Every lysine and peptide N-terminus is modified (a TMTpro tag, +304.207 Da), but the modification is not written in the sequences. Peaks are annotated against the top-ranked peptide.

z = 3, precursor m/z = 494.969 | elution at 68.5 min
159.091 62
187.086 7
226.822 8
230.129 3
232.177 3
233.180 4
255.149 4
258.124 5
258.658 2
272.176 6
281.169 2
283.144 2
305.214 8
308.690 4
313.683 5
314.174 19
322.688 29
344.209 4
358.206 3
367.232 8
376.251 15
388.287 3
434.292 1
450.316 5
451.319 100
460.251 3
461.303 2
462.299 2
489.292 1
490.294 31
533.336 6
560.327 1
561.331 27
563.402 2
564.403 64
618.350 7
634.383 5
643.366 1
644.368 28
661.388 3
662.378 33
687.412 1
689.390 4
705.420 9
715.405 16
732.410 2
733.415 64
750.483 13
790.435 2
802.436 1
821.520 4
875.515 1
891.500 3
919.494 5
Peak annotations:
451.319: y1+ +K
564.403: y2+ +L
750.483: y3+ +W
821.520: y4+ +A
376.251: b1+ +A
490.294: b2+ +N
561.331: b3+ +A
662.378: b4+ +T
733.415: b5+ +A
919.494: b6+ +W
434.292: y1-NH3+
367.232: y3-NH3++
644.368: b4-H2O+
715.405: b5-H2O+
462.299: a2+
533.336: a3+
634.383: a4+
705.420: a5+
891.500: a6+
489.292: prec-NH3+++
230.129: int. AW-CO
258.124: int. AW
159.091: W immonium
305.214: cleaved tag
ID: ANATAWLK
Probability: 99%
Other contenders: none
Chemical formula: C56[13C]14H113N13[15N]4O17
Share of listed intensity explained: 79%
Bond coverage: 7 of 7

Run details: Protease: trypsin. The peptides were measured on Orbitrap Fusion Lumos.